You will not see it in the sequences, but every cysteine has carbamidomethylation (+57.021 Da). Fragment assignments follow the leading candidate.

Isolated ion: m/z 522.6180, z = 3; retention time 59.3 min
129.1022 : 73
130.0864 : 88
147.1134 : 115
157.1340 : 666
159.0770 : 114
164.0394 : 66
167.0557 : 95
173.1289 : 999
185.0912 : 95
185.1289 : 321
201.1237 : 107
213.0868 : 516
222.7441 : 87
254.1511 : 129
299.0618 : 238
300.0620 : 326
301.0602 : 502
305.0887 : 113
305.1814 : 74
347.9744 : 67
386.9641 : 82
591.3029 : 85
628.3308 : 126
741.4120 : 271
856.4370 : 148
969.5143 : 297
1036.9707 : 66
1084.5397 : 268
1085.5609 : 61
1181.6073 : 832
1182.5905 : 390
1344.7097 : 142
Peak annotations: none
Proposed sequence: no reliable match
Neutral mass: 1564.832 Da

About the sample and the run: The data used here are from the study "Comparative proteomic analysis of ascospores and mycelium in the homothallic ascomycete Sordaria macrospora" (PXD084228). The sample under study is from Sordaria macrospora. Recorded for this sample: genotype: wild type; medium: SWG medium. The digesting enzyme was trypsin. Instrument: Q Exactive HF (fragmentation by HCD).